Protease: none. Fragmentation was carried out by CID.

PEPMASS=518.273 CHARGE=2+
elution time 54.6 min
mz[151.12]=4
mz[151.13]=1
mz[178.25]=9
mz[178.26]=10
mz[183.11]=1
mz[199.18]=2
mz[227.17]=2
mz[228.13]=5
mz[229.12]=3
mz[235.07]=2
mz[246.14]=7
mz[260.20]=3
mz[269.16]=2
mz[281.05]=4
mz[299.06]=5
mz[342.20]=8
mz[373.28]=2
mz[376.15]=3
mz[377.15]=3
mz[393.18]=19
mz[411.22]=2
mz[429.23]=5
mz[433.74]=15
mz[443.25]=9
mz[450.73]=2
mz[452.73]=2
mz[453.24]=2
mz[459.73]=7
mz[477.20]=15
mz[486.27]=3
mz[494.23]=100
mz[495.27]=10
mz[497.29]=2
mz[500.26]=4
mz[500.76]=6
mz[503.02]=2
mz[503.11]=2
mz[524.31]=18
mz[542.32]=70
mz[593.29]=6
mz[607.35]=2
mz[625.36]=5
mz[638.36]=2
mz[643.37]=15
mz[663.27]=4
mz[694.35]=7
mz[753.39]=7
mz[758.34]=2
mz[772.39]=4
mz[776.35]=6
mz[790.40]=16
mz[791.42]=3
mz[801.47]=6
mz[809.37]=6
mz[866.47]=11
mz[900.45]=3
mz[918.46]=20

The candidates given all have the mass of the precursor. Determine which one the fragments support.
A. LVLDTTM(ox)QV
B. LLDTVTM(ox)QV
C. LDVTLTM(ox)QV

B
Tally of matched b and y ions: 7 for A, 13 for B and 9 for C.

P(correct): 99%
Interpreted peaks:
199.18,a2+
227.17,b2+
228.13,y2-H2O+
229.12,y2-NH3+
246.14,y2+
342.20,b3+
376.15,y3-NH3+
377.15,internal TM(ox)Q
393.18,y3+
429.23,internal LDTV
443.25,b4+
477.20,y4-NH3+
486.27,p-CH4SO++
494.23,y4+
524.31,b5-H2O+
542.32,b5+
593.29,y5+
625.36,b6-H2O+
643.37,b6+
694.35,y6+
772.39,b7-H2O+
790.40,b7+
809.37,y7+
900.45,b8-H2O+
918.46,b8+